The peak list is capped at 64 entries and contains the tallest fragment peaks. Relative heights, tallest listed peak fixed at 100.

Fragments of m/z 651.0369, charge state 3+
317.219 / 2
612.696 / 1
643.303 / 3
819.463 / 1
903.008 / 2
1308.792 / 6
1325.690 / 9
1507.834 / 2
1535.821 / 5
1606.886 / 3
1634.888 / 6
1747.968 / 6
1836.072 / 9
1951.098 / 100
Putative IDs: {"DRIEEIRLEGNPIVLGK": "good, 90%"}
Monoisotopic mass: 1950.0898 Da
Error: -0.5 ppm
Share of listed intensity explained: 99%
Bonds covered: 7 of 16
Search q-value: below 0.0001
Species: Homo sapiens
What each peak is:
317.219,y3
1308.792,y12
1836.072,y16
612.696,y16³⁺
643.303,b5
1325.690,b11
1535.821,b13
1634.888,b14
1747.968,b15
903.008,b16²⁺
1507.834,a13
1606.886,a14
1951.098,p

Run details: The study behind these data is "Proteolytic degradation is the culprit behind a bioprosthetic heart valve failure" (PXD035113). Organism of origin: Homo sapiens. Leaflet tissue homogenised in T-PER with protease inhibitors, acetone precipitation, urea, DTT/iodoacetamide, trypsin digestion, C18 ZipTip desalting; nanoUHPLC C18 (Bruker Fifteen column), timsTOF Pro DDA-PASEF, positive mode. Protease: trypsin.